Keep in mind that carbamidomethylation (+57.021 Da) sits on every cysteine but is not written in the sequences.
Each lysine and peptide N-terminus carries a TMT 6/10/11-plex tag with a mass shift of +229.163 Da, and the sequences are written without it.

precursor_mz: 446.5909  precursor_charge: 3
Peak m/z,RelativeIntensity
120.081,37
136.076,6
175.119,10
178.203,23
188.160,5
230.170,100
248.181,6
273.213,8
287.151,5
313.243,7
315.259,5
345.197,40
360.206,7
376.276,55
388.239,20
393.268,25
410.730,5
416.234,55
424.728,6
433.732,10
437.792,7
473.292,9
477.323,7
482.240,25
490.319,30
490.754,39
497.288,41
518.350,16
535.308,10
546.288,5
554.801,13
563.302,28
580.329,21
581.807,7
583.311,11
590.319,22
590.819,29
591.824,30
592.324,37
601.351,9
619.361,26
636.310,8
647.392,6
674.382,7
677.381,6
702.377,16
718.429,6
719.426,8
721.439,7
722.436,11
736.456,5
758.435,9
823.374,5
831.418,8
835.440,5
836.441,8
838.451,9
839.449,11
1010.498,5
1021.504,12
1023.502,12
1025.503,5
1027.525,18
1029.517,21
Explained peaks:
| m/z | ion |
|---|---|
| 230.170 | whole tag |
| 416.234 | b(2) |
| 376.276 | y(1) |
| 497.288 | y(6)++ |
| 345.197 | b(1) |
| 120.081 | F immonium |
| 490.319 | y(2) |
| 563.302 | b(3) |
| 619.361 | y(3) |
| 388.239 | y(4)++ |
| 702.377 | b(4)-NH3 |
| 535.308 | a(3) |
| 601.351 | y(3)-H2O |
| 473.292 | y(2)-NH3 |
| 758.435 | y(4)-NH3 |
| 831.418 | b(5)-NH3 |
| 360.206 | b(4)++ |
| 424.728 | b(5)++ |
Best hit: DAFRENK (confidence 0.99)
PTMs: only the fixed ones | Calculated monoisotopic mass: 1336.7505 Da | Precursor mass error: +0.3 ppm | Protein: LYR motif-containing protein 4 (Lyrm4, Q8K215) | Protein positions: 38-44 | Organism: Mus musculus

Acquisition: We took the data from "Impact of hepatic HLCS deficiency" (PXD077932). Source organism: Mus musculus. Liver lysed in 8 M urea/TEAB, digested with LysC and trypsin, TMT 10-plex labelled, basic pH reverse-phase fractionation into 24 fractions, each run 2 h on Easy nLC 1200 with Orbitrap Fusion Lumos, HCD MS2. The sample: run type: fraction series; material: liver; genotype: Hlcs floxed; time: 24 h fasted; tmt mix: eGFP-injected control and iCre-injected Hlcs liver knockout; fraction: 1. Protease for the digest: trypsin. Instrument: Orbitrap Fusion Lumos (fragmentation by HCD).